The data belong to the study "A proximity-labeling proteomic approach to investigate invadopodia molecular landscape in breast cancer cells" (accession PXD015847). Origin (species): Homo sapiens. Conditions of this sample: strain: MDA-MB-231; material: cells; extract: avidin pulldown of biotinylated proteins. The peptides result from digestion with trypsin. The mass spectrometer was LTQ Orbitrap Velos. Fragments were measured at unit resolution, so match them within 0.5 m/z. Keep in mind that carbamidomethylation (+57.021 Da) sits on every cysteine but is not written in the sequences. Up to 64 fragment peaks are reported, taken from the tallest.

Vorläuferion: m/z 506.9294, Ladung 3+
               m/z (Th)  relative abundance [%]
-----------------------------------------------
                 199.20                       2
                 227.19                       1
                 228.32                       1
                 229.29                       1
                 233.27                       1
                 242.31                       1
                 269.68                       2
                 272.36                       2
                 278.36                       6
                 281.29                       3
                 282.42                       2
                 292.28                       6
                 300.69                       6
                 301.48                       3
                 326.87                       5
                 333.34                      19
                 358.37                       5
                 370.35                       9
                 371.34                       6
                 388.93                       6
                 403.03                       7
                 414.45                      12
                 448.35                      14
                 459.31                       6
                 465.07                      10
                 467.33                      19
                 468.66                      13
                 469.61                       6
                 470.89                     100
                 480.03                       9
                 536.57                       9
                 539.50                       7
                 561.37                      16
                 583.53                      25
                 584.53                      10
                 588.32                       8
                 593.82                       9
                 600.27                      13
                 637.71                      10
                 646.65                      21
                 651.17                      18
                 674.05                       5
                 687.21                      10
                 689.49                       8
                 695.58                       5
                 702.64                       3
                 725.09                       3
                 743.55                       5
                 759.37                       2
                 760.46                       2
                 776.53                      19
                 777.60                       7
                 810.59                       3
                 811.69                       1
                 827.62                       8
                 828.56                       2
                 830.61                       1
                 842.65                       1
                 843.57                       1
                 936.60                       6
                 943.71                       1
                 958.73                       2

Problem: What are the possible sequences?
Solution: KQINVCSQLDWK, 99%

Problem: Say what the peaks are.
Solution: 333.34: y2 +WK; 448.35: y3 +D; 561.37: y4 +L; 281.29: y4++; 689.49: y5 +Q; 776.53: y6 +S; 388.93: y6++; 936.60: y7 +C; 468.66: y7++; 370.35: b3 +KQI; 583.53: b5 +NV; 292.28: b5++; 743.55: b6 +C; 830.61: b7 +S; 480.03: b8++ +Q; 536.57: b9++ +L; 593.82: b10++ +D; 467.33: b4-NH3; 470.89: b8-H2O++; 687.21: b11++ or y11-H2O++; 584.53: b5 13C; 777.60: y6 13C

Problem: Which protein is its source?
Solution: Nuclear pore complex protein Nup98-Nup96 (NUP98, P52948), residues 1414 to 1425.

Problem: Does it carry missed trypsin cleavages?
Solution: Missed cleavage count: 1; located after K1.